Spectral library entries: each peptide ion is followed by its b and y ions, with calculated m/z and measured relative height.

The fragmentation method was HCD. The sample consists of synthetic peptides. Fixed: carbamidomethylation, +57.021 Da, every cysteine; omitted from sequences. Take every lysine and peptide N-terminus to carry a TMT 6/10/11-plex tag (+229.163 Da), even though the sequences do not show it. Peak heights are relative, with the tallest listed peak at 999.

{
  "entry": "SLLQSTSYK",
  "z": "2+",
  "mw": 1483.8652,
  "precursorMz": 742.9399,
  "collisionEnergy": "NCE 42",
  "data": [[317.202, 999, "b1"], [376.276, 490, "y1"], [430.286, 879, "b2"], [539.339, 220, "y2"], [543.370, 529, "b3"], [626.371, 240, "y3"], [671.429, 330, "b4"], [727.419, 150, "y4"], [758.461, 130, "b5"], [814.451, 250, "y5"], [859.509, 60, "b6"], [942.509, 120, "y6"], [946.541, 60, "b7"], [1055.593, 70, "y7"], [1109.604, 10, "b8"], [1168.677, 30, "y8"]]
}

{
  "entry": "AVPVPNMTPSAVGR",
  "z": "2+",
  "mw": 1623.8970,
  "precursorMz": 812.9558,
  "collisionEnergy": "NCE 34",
  "data": [[175.119, 70, "y1"], [232.140, 20, "y2"], [301.207, 659, "b1"], [331.209, 10, "y3"], [400.276, 999, "b2"], [402.246, 20, "y4"], [497.328, 50, "b3"], [515.261, 60, "y10^2"], [586.331, 90, "y6"], [596.397, 240, "b4"], [662.856, 20, "y13^2"], [687.378, 40, "y7"], [807.493, 30, "b6"], [818.419, 30, "y8"], [932.462, 20, "y9"], [938.533, 30, "b7"], [1029.515, 330, "y10"], [1039.581, 60, "b8"], [1128.583, 40, "y11"], [1225.636, 879, "y12"], [1324.704, 100, "y13"]]
}

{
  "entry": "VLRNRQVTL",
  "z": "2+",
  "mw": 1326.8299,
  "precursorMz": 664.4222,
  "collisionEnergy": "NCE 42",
  "data": [[132.102, 217, "y1"], [233.150, 608, "y2"], [329.239, 999, "b1"], [356.737, 130, "b4^2"], [434.788, 739, "b5^2"], [442.323, 565, "b2"], [498.817, 261, "b6^2"], [500.307, 174, "y8^2"], [598.424, 304, "b3"], [598.875, 434, "b8^2"], [616.378, 261, "y5"], [712.467, 434, "b4"], [730.421, 261, "y6"], [886.522, 130, "y7"]]
}

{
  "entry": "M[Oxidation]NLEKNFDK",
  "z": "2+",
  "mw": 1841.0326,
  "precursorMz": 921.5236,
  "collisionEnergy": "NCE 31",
  "data": [[376.276, 999, "y1"], [377.206, 50, "b1"], [491.303, 40, "y2"], [555.340, 140, "y5^2"], [638.371, 60, "y3"], [676.403, 70, "y7^2"], [733.889, 280, "b8^2"], [752.414, 90, "y4"], [1090.633, 40, "b5"], [1109.672, 110, "y5"], [1204.676, 40, "b6"], [1238.714, 90, "y6"], [1351.744, 60, "b7"], [1465.842, 80, "y8"], [1466.771, 300, "b8"]]
}

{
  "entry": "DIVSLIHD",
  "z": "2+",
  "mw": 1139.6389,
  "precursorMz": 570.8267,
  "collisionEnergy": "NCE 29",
  "data": [[271.104, 999, "y2"], [345.197, 30, "b1"], [384.188, 80, "y3"], [458.281, 30, "b2"], [497.272, 10, "y4"], [504.308, 400, "b7^2"], [557.350, 70, "b3"], [584.304, 20, "y5"], [644.382, 120, "b4"], [757.466, 430, "b5"], [870.550, 639, "b6"]]
}

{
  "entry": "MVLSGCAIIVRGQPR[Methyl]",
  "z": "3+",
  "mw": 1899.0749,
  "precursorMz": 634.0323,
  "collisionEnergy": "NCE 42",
  "data": [[189.135, 999, "y1"], [286.187, 310, "y2"], [361.211, 949, "b1"], [363.722, 70, "y6^2"], [414.246, 70, "y3"], [420.264, 130, "y7^2"], [460.279, 939, "b2"], [471.267, 559, "y4"], [512.325, 190, "y9^2"], [573.363, 789, "b3"], [592.340, 70, "y10^2"], [620.851, 170, "y11^2"], [627.369, 90, "y5"], [660.395, 440, "b4"], [664.367, 230, "y12^2"], [715.415, 130, "b11^2"], [717.417, 500, "b5"], [720.909, 410, "y13^2"], [770.443, 500, "y14^2"], [807.955, 100, "b13^2"], [839.521, 60, "y7"], [877.447, 569, "b6"], [948.484, 589, "b7"], [1061.568, 150, "b8"]]
}

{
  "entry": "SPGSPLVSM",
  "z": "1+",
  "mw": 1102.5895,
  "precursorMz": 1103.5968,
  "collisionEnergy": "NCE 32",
  "data": [[237.090, 50, "y2"], [317.202, 709, "b1"], [471.276, 220, "b3"], [546.296, 260, "y5"], [558.308, 999, "b4"], [655.361, 100, "b5"], [768.445, 929, "b6"], [787.402, 659, "y8"], [867.514, 779, "b7"], [954.546, 320, "b8"]]
}

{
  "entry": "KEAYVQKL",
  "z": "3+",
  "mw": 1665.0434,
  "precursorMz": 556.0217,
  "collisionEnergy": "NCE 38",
  "data": [[132.102, 30, "y1"], [294.218, 110, "b1^2"], [309.213, 20, "y3^2"], [358.739, 719, "b2^2"], [394.258, 759, "b3^2"], [475.797, 999, "y6^2"], [489.360, 400, "y2"], [525.323, 480, "b5^2"], [587.428, 60, "b1"], [589.353, 390, "b6^2"], [617.418, 539, "y3"], [716.487, 370, "y4"], [787.508, 80, "b3"], [879.550, 160, "y5"], [950.571, 230, "b4"], [1049.640, 100, "b5"], [1079.630, 80, "y7"], [1177.698, 70, "b6"]]
}

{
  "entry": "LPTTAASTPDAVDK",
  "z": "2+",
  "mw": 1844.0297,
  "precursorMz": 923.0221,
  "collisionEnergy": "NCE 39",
  "data": [[343.254, 999, "b1"], [376.276, 879, "y1"], [440.307, 40, "b2"], [491.303, 230, "y2"], [541.355, 70, "b3"], [590.371, 90, "y3"], [642.402, 100, "b4"], [661.408, 370, "y4"], [713.440, 120, "b5"], [776.435, 30, "y5"], [784.477, 90, "b6"], [871.509, 90, "b7"], [873.488, 430, "y6"], [972.556, 60, "b8"], [974.536, 80, "y7"], [1061.568, 100, "y8"], [1132.605, 70, "y9"], [1184.636, 50, "b10"], [1203.642, 40, "y10"], [1255.673, 20, "b11"], [1304.690, 30, "y11"], [1354.742, 10, "b12"], [1405.737, 20, "y12"], [1469.769, 20, "b13"], [1502.790, 120, "y13"]]
}

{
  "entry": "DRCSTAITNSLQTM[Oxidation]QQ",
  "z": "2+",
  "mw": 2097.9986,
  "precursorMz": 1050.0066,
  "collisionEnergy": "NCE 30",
  "data": [[147.076, 187, "y1"], [275.135, 624, "y2"], [345.197, 687, "b1"], [422.170, 500, "y3"], [523.218, 375, "y4"], [624.814, 125, "b9^2"], [651.277, 250, "y5"], [668.330, 437, "b10^2"], [724.872, 500, "b11^2"], [764.361, 125, "y6"], [788.901, 999, "b12^2"], [839.425, 749, "b13^2"], [849.409, 125, "b5"], [851.393, 125, "y7"], [912.943, 562, "b14^2"], [920.446, 312, "b6"], [976.972, 874, "b15^2"], [1033.530, 874, "b7"], [1134.578, 250, "b8"], [1248.620, 312, "b9"], [1335.652, 250, "b10"], [1448.736, 500, "b11"], [1576.795, 437, "b12"], [1677.843, 125, "b13"]]
}

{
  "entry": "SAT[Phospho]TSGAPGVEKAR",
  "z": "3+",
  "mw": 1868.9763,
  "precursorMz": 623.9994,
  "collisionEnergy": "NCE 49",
  "data": [[175.119, 999, "y1"], [246.156, 100, "y2"], [302.211, 90, "y3^2"], [317.202, 599, "b1"], [388.239, 340, "b2"], [416.266, 50, "y5^2"], [493.303, 270, "y7^2"], [528.822, 50, "y8^2"], [603.414, 100, "y3"], [732.457, 110, "y4"], [888.546, 130, "y6"], [985.599, 410, "y7"], [1056.636, 40, "y8"], [1113.658, 80, "y9"], [1200.690, 100, "y10"], [1301.737, 60, "y11"]]
}

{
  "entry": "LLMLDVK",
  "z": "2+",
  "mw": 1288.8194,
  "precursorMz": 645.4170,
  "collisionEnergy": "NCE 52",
  "data": [[343.254, 999, "b1"], [376.276, 240, "y1"], [456.338, 420, "b2"], [475.344, 210, "y2"], [587.379, 110, "b3"], [590.371, 30, "y3"], [700.463, 20, "b4"], [703.455, 20, "y4"], [815.490, 50, "b5"]]
}

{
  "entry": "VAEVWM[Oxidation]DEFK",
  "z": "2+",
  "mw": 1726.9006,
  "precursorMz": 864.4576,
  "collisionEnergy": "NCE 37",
  "data": [[329.239, 490, "b1"], [376.276, 330, "y1"], [400.276, 320, "b2"], [523.344, 290, "y2"], [529.318, 999, "b3"], [628.387, 569, "b4"], [652.387, 420, "y3"], [767.414, 190, "y4"], [814.466, 180, "b5"], [914.449, 20, "y5"], [961.501, 10, "b6"], [1076.528, 20, "b7"], [1100.528, 30, "y6"], [1199.597, 10, "y7"], [1205.571, 10, "b8"], [1352.639, 10, "b9"]]
}